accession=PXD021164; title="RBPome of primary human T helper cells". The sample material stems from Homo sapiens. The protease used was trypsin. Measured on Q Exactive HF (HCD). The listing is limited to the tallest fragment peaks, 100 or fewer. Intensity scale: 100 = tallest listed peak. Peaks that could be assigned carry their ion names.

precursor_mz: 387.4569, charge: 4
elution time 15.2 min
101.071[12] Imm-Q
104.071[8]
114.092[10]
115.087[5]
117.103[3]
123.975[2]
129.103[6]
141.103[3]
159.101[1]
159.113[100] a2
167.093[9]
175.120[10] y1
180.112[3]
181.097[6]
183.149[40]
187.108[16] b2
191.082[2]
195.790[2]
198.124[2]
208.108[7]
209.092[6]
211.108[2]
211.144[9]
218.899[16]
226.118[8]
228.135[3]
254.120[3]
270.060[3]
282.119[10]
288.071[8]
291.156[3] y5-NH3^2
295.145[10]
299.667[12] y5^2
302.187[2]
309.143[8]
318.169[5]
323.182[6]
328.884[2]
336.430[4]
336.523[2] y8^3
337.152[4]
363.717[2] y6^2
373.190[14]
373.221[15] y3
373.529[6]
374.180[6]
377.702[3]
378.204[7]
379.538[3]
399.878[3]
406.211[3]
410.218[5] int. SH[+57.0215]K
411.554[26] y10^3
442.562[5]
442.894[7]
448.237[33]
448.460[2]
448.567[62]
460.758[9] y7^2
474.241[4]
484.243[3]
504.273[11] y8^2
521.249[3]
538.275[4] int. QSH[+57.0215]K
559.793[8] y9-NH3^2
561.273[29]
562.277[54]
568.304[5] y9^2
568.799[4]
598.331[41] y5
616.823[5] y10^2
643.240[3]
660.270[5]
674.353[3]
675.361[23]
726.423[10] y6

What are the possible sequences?
- SVQPQSH[+57.0215]KPQPTR [0.90]